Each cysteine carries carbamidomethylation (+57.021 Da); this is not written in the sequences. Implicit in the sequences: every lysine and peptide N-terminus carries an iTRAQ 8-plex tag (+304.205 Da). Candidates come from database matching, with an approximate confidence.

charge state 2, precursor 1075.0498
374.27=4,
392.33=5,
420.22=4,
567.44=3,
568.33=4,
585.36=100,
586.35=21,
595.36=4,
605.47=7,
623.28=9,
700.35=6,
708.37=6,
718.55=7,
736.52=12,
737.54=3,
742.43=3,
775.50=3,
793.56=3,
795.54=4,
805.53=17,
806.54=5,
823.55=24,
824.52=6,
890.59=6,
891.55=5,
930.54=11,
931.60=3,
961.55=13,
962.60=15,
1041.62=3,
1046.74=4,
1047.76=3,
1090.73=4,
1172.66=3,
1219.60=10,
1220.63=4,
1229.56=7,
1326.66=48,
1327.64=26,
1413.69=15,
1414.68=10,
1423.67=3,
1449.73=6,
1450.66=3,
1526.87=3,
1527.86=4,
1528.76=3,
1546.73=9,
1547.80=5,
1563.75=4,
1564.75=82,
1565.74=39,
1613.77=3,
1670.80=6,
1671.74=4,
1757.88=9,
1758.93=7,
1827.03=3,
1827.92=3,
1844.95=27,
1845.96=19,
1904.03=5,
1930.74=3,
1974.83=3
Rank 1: SSGSLSPGLETEDPLEAR
Confidence in the match: near certain
Formula: C83[13C]7H149N24[15N]O35; Monoisotopic mass: 2148.0853 Da; Precursor mass error: -0.1 ppm; Matched intensity: 81%; Bonds covered: 14 of 17; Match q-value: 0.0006; Source protein: Tankyrase 1 binding protein 1 (Tnks1bp1, D3ZF26); Location: 1355-1372; Stretches of unproven order: T11-E12, P14-E16
Fragment matches: 392.33 b1 | 567.44 y5-H2O | 568.33 y5-NH3 | 585.36 y5 | 586.35 y5+i | 595.36 a4 | 605.47 b4-H2O | 623.28 b4 | 700.35 y6 | 708.37 a5 | 718.55 b5-H2O | 736.52 b5 | 737.54 b5+i | 795.54 a6 | 805.53 b6-H2O | 806.54 b6-H2O+i | 823.55 b6 | 824.52 b6+i | 930.54 y8 | 931.60 y8+i | 1041.62 y9-H2O | 1090.73 b9 | 1172.66 y10 | 1219.60 b10 | 1220.63 b10+i | 1229.56 y11 | 1326.66 y12 | 1327.64 y12+i | 1413.69 y13 | 1414.68 y13+i | 1449.73 b12 | 1450.66 b12+i | 1526.87 y14 | 1546.73 b13-H2O | 1547.80 b13-H2O+i | 1564.75 b13 | 1565.74 b13+i | 1613.77 y15 | 1670.80 y16 | 1671.74 y16+i | 1757.88 y17 | 1758.93 y17+i | 1904.03 b16 | 1974.83 b17

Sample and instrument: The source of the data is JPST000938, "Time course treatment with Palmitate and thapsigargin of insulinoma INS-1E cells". Sample origin: Rattus rattus. Sample conditions: material: INS-1E insulinoma cells; strain: INS-1E. Digested with trypsin. Note that the data were acquired on LTQ Orbitrap Velos with CID fragmentation. Fragment tolerance: 0.5 m/z.